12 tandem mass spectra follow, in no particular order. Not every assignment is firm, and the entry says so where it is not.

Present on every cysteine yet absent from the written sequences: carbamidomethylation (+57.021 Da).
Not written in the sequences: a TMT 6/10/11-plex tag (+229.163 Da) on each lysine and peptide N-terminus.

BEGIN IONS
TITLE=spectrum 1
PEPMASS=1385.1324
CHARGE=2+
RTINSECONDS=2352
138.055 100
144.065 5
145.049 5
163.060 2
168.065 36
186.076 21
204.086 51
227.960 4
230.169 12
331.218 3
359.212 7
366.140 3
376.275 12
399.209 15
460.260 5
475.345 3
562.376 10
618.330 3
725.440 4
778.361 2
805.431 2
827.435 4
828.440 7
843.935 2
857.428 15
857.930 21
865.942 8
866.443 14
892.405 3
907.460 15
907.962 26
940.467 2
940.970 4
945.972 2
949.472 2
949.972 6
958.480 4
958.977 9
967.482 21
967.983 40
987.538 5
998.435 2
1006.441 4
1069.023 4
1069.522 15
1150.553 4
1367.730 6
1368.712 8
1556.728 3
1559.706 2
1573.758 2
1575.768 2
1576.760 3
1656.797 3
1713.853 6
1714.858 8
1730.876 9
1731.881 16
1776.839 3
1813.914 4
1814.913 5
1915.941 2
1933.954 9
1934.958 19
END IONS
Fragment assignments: y(1)+ 376.275 | y(2)+ 475.345 | y(3)+ 562.376 | y(4)+ 725.440 | b(1)+ 359.212 | b(2)+ 460.260 | b(4)+ 618.330 | b(5)+ 778.361 | b(6)+ 892.405 | b(7)+ 1006.441 | a(1)+ 331.218 | HexNAc fragment 138.055 | HexNAc fragment 144.065 | HexNAc-2H2O 168.065 | HexNAc-H2O 186.076 | HexNAc 204.086 | HexHexNAc 366.140 | Y0++ 865.942 | Y1++ 967.482 | Y2++ 1069.023 | Y0+ 1730.876 | Y1+ 1933.954 | tag ion 230.169 | Y0++ 13C 866.443 | Y1++ 13C 967.983 | Y0+ 13C 1731.881 | Y1+ 13C 1934.958
Leading candidate: ETGTCNNYSVK, glycosylated (about 1038 Da of glycan, composition uncertain)
Confidence: 90%

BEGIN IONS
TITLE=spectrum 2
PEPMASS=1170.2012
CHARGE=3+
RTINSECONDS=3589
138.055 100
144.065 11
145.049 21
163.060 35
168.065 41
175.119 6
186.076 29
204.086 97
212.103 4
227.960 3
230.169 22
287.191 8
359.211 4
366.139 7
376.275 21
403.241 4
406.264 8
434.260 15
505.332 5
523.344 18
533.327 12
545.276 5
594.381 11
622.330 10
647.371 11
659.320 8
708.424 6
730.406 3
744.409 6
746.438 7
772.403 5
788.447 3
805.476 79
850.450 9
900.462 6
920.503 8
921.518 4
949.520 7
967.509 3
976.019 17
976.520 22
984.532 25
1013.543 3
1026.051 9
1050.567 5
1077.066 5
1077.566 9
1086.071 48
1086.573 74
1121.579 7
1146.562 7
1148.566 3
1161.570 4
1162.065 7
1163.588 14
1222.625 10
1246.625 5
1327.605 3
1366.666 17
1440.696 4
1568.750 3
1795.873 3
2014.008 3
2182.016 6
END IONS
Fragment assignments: y(1)+ 376.275 | y(2)+ 523.344 | y(3)+ 594.381 | y(4)+ 708.424 | y(5)+ 805.476 | y(5)++ 403.241 | y(6)+ 920.503 | y(8)+ 1121.579 | y(9)+ 1222.625 | b(1)+ 287.191 | b(2)+ 434.260 | b(3)+ 533.327 | b(4)+ 647.371 | b(5)+ 746.438 | b(9)+ 1163.588 | y(5)-NH3+ 788.447 | b(9)-NH3+ 1146.562 | a(2)+ 406.264 | a(3)+ 505.332 | HexNAc fragment 138.055 | HexNAc fragment 144.065 | HexNAc-2H2O 168.065 | HexNAc-H2O 186.076 | HexNAc 204.086 | HexHexNAc 366.139 | Y0++ 984.532 | Y1++ 1086.071 | int(PN) 212.103 | tag ion 230.169 | Y1++ 13C 1086.573
Leading candidate: GFVN[Glycan:HexNAc2Hex7]VTSNDPNAFK
Confidence: 90%
Backbone bonds with an ion: 12 of 13
Protein: 26-29kD-proteinase (CtsK1, Q9V3U6)
Location: 442-455

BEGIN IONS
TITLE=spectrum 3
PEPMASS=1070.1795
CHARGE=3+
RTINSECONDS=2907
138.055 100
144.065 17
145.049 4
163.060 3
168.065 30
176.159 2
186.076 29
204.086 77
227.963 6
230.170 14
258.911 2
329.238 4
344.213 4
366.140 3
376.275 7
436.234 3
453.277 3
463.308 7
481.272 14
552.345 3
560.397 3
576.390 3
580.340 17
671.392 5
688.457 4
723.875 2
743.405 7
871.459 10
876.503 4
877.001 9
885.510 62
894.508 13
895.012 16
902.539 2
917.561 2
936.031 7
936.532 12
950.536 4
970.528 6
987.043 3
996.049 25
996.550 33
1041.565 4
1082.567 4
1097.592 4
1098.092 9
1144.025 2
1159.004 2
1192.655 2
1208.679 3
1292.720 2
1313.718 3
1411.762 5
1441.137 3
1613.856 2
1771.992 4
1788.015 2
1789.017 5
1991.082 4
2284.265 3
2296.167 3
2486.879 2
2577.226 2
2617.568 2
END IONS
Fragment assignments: y(1)+ 376.275 | y(2)+ 463.308 | y(3)+ 576.390 | y(7)+ 917.561 | y(9)+ 1208.679 | b(1)+ 344.213 | b(2)+ 481.272 | b(3)+ 580.340 | b(4)+ 743.405 | b(5)+ 871.459 | b(5)++ 436.234 | b(6)+ 970.528 | b(7)+ 1041.565 | a(2)+ 453.277 | a(3)+ 552.345 | HexNAc fragment 138.055 | HexNAc fragment 144.065 | HexNAc-2H2O 168.065 | HexNAc-H2O 186.076 | HexNAc 204.086 | HexHexNAc 366.140 | Y0++ 894.508 | Y1++ 996.049 | Y2++ 1097.592 | Y0+ 1788.015 | Y1+ 1991.082 | tag ion 230.170 | Y0++ 13C 895.012 | Y1++ 13C 996.550 | Y2++ 13C 1098.092 | Y0+ 13C 1789.017
Leading candidate: NHVYQVAGN[Glycan:HexNAc3Hex5]LSK as its M+1 isotope
Confidence: 90%
Backbone bonds with an ion: 10 of 11

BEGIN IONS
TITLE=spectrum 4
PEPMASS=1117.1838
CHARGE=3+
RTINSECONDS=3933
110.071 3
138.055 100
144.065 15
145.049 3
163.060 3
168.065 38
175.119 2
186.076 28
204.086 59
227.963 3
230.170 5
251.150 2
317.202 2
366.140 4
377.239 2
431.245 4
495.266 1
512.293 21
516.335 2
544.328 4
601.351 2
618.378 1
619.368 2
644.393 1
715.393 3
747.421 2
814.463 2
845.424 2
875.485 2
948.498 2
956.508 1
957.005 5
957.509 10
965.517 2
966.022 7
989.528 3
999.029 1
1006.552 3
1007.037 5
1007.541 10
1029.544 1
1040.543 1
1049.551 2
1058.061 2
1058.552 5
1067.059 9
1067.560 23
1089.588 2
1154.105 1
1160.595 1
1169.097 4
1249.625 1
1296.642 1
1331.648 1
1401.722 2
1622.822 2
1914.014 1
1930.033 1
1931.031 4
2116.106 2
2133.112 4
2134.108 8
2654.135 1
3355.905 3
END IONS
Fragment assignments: y(1)+ 175.119 | y(4)+ 512.293 | y(7)+ 845.424 | y(9)+ 1029.544 | b(1)+ 317.202 | b(2)+ 431.245 | b(3)+ 544.328 | b(4)+ 601.351 | b(5)+ 715.393 | b(6)+ 814.463 | y(4)-NH3+ 495.266 | b(12)-NH3+ 1401.722 | a(3)+ 516.335 | HexNAc fragment 138.055 | HexNAc fragment 144.065 | HexNAc-2H2O 168.065 | HexNAc-H2O 186.076 | HexNAc 204.086 | HexHexNAc 366.140 | Y0++ 965.517 | Y1++ 1067.059 | Y3++ 1249.625 | Y0+ 1930.033 | Y1+ 2133.112 | int(HL) 251.150 | imm. H 110.071 | tag ion 230.170 | Y1+ 13C 2134.108
Leading candidate: SNLGN[Glycan:HexNAc3Hex5]VSALAFDHLSR
Confidence: 90%
Backbone bonds with an ion: 10 of 15

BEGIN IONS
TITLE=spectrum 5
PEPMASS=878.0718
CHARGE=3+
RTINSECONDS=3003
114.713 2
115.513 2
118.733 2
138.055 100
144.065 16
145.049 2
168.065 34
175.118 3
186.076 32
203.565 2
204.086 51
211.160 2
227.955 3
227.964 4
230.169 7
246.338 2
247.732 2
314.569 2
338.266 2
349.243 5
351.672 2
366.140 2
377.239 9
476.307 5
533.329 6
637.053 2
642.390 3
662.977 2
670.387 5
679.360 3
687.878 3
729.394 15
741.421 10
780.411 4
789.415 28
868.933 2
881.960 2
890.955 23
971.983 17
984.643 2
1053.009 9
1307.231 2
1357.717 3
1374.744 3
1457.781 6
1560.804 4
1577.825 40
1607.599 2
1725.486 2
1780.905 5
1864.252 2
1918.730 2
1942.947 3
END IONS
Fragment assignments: y(1)+ 175.118 | b(1)+ 377.239 | b(2)+ 476.307 | b(3)+ 533.329 | b(4)+ 670.387 | b(5)+ 741.421 | a(1)+ 349.243 | a(4)+ 642.390 | HexNAc fragment 138.055 | HexNAc fragment 144.065 | HexNAc-2H2O 168.065 | HexNAc-H2O 186.076 | HexNAc 204.086 | HexHexNAc 366.140 | Y0++ 687.878 | Y1++ 789.415 | Y2++ 890.955 | Y3++ 971.983 | Y4++ 1053.009 | Y0+ 1374.744 | Y1+ 1577.825 | Y2+ 1780.905 | Y3+ 1942.947 | tag ion 230.169
Leading candidate: FVGHAPN[Glycan:HexNAc3Hex4]FTR
Confidence: 90%
Backbone bonds with an ion: 6 of 9
Protein: EG:8D8.1 protein (fs(1)N, O76904)
Location: 976-985

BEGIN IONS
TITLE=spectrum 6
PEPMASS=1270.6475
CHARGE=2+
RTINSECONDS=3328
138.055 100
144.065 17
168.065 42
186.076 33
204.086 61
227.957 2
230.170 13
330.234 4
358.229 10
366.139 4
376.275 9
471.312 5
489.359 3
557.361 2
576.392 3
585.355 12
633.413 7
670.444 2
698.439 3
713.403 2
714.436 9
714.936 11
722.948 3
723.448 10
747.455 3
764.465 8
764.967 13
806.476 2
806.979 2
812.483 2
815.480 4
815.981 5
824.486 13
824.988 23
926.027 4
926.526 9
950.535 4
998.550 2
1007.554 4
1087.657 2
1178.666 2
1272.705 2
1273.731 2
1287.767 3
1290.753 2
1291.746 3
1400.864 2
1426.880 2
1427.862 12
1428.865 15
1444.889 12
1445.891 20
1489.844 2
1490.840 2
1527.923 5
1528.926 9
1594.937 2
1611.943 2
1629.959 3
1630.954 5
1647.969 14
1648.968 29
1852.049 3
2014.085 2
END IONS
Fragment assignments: y(1)+ 376.275 | y(2)+ 489.359 | y(3)+ 576.392 | y(4)+ 633.413 | y(5)+ 747.455 | y(8)+ 1087.657 | b(1)+ 358.229 | b(2)+ 471.312 | b(3)+ 585.355 | b(4)+ 698.439 | b(5)+ 812.483 | a(1)+ 330.234 | a(3)+ 557.361 | a(4)+ 670.444 | HexNAc fragment 138.055 | HexNAc fragment 144.065 | HexNAc-2H2O 168.065 | HexNAc-H2O 186.076 | HexNAc 204.086 | HexHexNAc 366.139 | Y0++ 722.948 | Y1++ 824.486 | Y2++ 926.027 | Y0+ 1444.889 | Y1+ 1647.969 | tag ion 230.170 | Y1++ 13C 824.988 | Y0+ 13C 1445.891
Leading candidate: QLNIN[Glycan:HexNAc3Hex3]GSLK
Confidence: 90%
Backbone bonds with an ion: 8 of 8
Protein: Female sterile (1) M3 (fs(1)M3, Q9W451)
Location: 1123-1131

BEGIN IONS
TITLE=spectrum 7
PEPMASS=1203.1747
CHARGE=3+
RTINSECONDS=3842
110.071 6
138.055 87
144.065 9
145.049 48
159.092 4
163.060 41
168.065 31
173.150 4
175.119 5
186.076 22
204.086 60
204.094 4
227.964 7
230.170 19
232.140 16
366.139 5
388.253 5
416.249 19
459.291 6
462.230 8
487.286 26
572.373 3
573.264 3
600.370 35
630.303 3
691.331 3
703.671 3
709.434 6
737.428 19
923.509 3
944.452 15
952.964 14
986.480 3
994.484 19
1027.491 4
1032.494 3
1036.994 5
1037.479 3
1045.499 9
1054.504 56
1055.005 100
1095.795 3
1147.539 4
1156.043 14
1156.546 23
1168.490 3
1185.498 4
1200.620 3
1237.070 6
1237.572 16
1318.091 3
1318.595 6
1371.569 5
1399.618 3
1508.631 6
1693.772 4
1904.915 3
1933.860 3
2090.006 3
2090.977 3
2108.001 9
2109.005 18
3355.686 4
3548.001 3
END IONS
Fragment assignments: y(1)+ 175.119 | y(2)+ 232.140 | y(4)+ 462.230 | y(9)+ 1168.490 | b(1)+ 416.249 | b(2)+ 487.286 | b(3)+ 600.370 | b(4)+ 737.428 | b(5)+ 923.509 | b(7)+ 1200.620 | y(5)-H2O+ 573.264 | a(1)+ 388.253 | a(2)+ 459.291 | a(3)+ 572.373 | a(4)+ 709.434 | HexNAc fragment 138.055 | HexNAc fragment 144.065 | HexNAc-2H2O 168.065 | HexNAc-H2O 186.076 | HexNAc 204.086 | HexHexNAc 366.139 | Y0++ 952.964 | Y1++ 1054.504 | Y2++ 1156.043 | Y3++ 1237.070 | Y4++ 1318.091 | Y0+ 1904.915 | Y1+ 2108.001 | imm. H 110.071 | imm. W 159.092 | tag ion 230.170 | Y1++ 13C 1055.005 | Y2++ 13C 1156.546 | Y3++ 13C 1237.572 | Y4++ 13C 1318.595 | Y1+ 13C 2109.005
Leading candidate: WALHWNYN[Glycan:HexNAc2Hex8]ETEGR
Confidence: 90%
Backbone bonds with an ion: 9 of 12
Protein: Papilin (Ppn, Q868Z9)
Location: 2013-2025

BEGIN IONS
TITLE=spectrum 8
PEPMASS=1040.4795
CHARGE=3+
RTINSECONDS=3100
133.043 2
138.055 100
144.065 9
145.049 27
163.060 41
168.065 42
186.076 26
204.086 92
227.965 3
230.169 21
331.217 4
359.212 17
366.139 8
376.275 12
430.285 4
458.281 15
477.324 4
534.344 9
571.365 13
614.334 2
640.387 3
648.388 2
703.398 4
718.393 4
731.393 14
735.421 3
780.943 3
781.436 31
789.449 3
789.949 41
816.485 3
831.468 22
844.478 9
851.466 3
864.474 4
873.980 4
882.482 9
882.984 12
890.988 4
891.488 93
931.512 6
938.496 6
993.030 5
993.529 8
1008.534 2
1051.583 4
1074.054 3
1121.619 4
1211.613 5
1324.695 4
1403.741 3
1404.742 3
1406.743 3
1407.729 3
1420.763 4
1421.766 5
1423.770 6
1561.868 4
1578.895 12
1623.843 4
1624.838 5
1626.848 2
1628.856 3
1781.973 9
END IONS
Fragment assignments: y(1)+ 376.275 | y(2)+ 477.324 | y(3)+ 534.344 | y(4)+ 648.388 | y(5)+ 735.421 | y(7)+ 1008.534 | y(8)+ 1121.619 | b(1)+ 359.212 | b(2)+ 458.281 | b(3)+ 571.365 | b(4)+ 731.393 | b(5)+ 844.478 | b(6)+ 931.512 | y(5)-NH3+ 718.393 | a(1)+ 331.217 | a(2)+ 430.285 | a(4)+ 703.398 | a(5)+ 816.485 | HexNAc fragment 138.055 | HexNAc fragment 144.065 | HexNAc-2H2O 168.065 | HexNAc-H2O 186.076 | HexNAc 204.086 | HexHexNAc 366.139 | Y0++ 789.949 | Y1++ 891.488 | Y2++ 993.030 | Y3++ 1074.054 | Y0+ 1578.895 | Y1+ 1781.973 | imm. C(cam) 133.043 | tag ion 230.169 | Y2++ 13C 993.529
Leading candidate: EVLCLSN[Glycan:HexNAc2Hex7]GTK
Confidence: 90%
Backbone bonds with an ion: 9 of 9

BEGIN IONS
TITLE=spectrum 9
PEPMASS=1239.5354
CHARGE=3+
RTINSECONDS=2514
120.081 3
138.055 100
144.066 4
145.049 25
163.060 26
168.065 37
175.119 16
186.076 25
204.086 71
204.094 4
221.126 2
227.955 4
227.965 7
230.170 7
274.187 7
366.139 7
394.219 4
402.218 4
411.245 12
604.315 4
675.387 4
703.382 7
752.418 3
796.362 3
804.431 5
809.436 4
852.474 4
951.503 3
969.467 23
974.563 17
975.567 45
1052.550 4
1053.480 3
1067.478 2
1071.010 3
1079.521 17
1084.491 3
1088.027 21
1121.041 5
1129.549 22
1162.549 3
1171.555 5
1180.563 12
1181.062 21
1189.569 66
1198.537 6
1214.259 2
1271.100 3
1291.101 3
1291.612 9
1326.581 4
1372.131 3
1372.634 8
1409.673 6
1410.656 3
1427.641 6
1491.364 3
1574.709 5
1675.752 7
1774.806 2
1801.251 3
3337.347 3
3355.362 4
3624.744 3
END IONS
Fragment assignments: no assignments
Leading candidate: unidentified

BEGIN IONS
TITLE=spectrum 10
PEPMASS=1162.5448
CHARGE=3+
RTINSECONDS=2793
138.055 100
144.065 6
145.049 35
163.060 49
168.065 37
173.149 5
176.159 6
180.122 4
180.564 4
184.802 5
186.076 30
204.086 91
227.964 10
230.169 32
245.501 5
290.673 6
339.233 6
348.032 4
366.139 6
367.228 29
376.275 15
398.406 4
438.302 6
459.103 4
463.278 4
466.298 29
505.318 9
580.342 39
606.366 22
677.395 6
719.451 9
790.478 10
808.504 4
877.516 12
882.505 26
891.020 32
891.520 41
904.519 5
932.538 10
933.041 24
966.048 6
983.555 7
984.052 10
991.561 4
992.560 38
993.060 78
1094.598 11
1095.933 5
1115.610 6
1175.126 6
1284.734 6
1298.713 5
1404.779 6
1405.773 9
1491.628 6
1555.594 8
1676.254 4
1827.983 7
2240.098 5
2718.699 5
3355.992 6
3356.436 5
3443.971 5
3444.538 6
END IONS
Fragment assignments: y(1)+ 376.275 | y(2)+ 505.318 | y(3)+ 606.366 | y(4)+ 719.451 | y(6)+ 877.516 | y(7)+ 991.561 | b(1)+ 367.228 | b(2)+ 466.298 | b(3)+ 580.342 | b(3)++ 290.673 | b(4)+ 677.395 | b(5)+ 790.478 | b(6)+ 904.519 | b(11)+ 1405.773 | y(10)-NH3+ 1298.713 | a(1)+ 339.233 | a(2)+ 438.302 | HexNAc fragment 138.055 | HexNAc fragment 144.065 | HexNAc-2H2O 168.065 | HexNAc-H2O 186.076 | HexNAc 204.086 | HexHexNAc 366.139 | Y0++ 891.020 | Y1++ 992.560 | Y3++ 1175.126 | tag ion 230.169 | Y0++ 13C 891.520 | Y1++ 13C 993.060
Leading candidate: HVNPIN[Glycan:HexNAc2Hex8]GTITEK as its M+2 isotope
Confidence: 90%
Backbone bonds with an ion: 10 of 11

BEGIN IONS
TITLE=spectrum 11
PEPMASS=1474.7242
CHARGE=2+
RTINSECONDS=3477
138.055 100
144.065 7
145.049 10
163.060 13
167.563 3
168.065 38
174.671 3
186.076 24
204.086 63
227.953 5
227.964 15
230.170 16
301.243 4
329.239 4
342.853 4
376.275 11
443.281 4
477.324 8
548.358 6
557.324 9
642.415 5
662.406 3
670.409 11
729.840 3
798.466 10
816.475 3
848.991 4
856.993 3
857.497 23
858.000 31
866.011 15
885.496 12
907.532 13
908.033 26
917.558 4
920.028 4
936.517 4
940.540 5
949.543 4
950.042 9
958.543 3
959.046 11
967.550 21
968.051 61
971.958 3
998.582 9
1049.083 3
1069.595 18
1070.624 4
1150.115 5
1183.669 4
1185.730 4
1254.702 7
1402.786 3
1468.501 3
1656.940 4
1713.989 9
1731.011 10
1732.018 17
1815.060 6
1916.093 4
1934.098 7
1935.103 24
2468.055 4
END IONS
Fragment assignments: y(1)+ 376.275 | y(2)+ 477.324 | y(3)+ 548.358 | y(4)+ 662.406 | y(11)+ 1402.786 | b(1)+ 329.239 | b(2)+ 443.281 | b(3)+ 557.324 | b(4)+ 670.409 | b(5)+ 798.466 | b(6)+ 885.496 | b(7)+ 998.582 | b(9)+ 1183.669 | b(10)+ 1254.702 | a(1)+ 301.243 | a(4)+ 642.415 | HexNAc fragment 138.055 | HexNAc fragment 144.065 | HexNAc-2H2O 168.065 | HexNAc-H2O 186.076 | HexNAc 204.086 | Y0++ 866.011 | Y1++ 967.550 | Y3++ 1150.115 | Y0+ 1731.011 | Y1+ 1934.098 | tag ion 230.170 | Y1++ 13C 968.051 | Y0+ 13C 1732.018 | Y1+ 13C 1935.103
Leading candidate: VNNLQSIAN[Glycan:HexNAc2Hex5]ATK as its M+1 isotope
Confidence: 90%
Backbone bonds with an ion: 11 of 11
Protein: Laminin subunit beta-1 (LanB1, P11046)
Location: 1573-1584

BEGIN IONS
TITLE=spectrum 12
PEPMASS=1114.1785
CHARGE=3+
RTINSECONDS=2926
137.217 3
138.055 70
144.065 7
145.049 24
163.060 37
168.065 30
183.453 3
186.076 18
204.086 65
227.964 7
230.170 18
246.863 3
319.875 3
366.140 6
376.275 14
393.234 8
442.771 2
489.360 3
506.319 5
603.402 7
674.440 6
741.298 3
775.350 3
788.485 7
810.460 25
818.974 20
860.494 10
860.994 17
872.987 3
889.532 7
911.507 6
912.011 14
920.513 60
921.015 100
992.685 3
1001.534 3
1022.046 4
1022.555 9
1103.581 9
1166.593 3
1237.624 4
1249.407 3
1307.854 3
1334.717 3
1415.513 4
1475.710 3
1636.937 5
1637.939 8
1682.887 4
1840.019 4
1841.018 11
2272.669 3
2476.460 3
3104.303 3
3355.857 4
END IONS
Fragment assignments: y(1)+ 376.275 | y(2)+ 489.360 | y(3)+ 603.402 | y(4)+ 674.440 | y(5)+ 788.485 | y(6)+ 889.532 | b(1)+ 393.234 | b(2)+ 506.319 | HexNAc fragment 138.055 | HexNAc fragment 144.065 | HexNAc-2H2O 168.065 | HexNAc-H2O 186.076 | HexNAc 204.086 | HexHexNAc 366.140 | Y0++ 818.974 | Y1++ 920.513 | Y2++ 1022.046 | Y0+ 1636.937 | Y1+ 1840.019 | tag ion 230.170 | Y1++ 13C 921.015 | Y2++ 13C 1022.555 | Y0+ 13C 1637.939 | Y1+ 13C 1841.018
Leading candidate: YLN[Glycan:HexNAc2Hex8]QTNANIK as its M+1 isotope
Confidence: 90%
Backbone bonds with an ion: 8 of 9
Protein: Laminin subunit beta-1 (LanB1, P11046)
Location: 1491-1500

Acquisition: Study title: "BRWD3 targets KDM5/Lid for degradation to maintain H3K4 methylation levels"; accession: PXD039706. organism=Drosophila melanogaster. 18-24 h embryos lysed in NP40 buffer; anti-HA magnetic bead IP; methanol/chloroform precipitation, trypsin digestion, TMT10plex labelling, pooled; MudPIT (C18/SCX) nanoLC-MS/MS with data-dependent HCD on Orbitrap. Conditions of this sample: material: embryos; time: 18-24 h after egg laying; extract: anti-HA immunoprecipitation; mixed conditions: BRWD3-HA IP and Oregon-R control IP, 3 replicates each. Protein digestion was performed with trypsin. MS2 spectra: HCD, acquired on Orbitrap Fusion.